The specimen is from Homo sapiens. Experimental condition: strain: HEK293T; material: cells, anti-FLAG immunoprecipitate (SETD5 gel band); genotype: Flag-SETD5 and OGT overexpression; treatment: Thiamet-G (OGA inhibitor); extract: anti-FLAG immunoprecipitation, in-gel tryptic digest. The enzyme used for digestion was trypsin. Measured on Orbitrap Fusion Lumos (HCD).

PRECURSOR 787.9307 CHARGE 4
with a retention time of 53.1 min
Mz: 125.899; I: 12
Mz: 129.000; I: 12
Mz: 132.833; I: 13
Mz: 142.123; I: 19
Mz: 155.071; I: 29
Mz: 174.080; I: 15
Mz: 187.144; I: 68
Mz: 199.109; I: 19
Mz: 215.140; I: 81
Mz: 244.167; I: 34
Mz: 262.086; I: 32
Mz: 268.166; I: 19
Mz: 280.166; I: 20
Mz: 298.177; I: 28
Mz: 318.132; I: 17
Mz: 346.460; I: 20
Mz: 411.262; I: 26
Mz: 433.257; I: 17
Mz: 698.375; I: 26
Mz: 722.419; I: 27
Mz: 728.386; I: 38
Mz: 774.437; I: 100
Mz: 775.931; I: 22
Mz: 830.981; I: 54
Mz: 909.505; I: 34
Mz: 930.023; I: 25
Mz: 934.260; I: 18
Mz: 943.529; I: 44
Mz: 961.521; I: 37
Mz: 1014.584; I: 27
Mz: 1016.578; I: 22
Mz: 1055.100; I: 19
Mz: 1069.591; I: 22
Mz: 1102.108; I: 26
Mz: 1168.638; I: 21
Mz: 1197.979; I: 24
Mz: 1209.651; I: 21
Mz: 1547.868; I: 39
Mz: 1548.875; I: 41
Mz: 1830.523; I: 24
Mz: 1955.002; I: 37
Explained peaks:
774.44 y14++
215.14 b2+
187.14 a2+
830.98 y15++
943.53 y8+
1548.88 y14+ iso1
1547.87 y14+
728.39 b7+
961.52 y17++
244.17 y2+
262.09 int NM[Oxidation]
298.18 b3-H2O+
411.26 int PTVL
268.17 int LPG
199.11 int PT
318.13 int TTD
Possible peptides:
1. ITTDPTVLATTLNM[Oxidation]LPGLIHSPLIC[Propionamide]TTPK (0.35)
Observed mass: 3147.694 Da